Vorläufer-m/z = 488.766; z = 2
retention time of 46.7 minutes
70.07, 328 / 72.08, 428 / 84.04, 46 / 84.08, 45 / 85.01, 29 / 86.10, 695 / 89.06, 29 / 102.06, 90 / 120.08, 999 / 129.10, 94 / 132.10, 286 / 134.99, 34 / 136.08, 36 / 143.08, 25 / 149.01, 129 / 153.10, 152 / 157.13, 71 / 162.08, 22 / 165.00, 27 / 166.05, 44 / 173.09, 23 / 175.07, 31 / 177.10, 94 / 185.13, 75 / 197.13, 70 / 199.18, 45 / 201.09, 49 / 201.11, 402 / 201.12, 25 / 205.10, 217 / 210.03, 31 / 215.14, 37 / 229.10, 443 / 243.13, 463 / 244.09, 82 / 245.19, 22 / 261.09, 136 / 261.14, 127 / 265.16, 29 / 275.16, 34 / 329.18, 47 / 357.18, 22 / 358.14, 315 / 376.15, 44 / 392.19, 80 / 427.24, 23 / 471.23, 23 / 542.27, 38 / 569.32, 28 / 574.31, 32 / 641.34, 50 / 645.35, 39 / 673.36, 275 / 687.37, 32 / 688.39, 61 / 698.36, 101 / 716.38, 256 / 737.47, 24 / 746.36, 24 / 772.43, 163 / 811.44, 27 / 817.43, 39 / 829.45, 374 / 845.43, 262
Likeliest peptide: FGVNRAAEL, 99%
PTMs: none
Chemical formula: C43H69N13O13
Share of listed intensity explained: 60%
Bonds covered: 7 of 8
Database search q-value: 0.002
Measured neutral mass: 975.517 Da
Residues the ladder does not order: N4-R5
Fragment matches: [(132.10, "y1"), (261.14, "y2"), (673.36, "y6"), (772.43, "y7"), (829.45, "y8"), (205.10, "b2"), (574.31, "b5"), (645.35, "b6"), (716.38, "b7"), (845.43, "b8"), (243.13, "y2-H2O"), (811.44, "y8-H2O"), (177.10, "a2"), (688.39, "a7"), (817.43, "a8"), (143.08, "internal AA"), (173.09, "internal AE-CO"), (201.09, "internal AE"), (427.24, "internal GVNR"), (72.08, "immonium V"), (84.04, "immonium E-H2O"), (86.10, "immonium L/I"), (102.06, "immonium E"), (120.08, "immonium F")]

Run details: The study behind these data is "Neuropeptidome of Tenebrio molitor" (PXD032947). Taxonomy: Tenebrio molitor. Protease digestion: not performed. Data were collected on Q Exactive.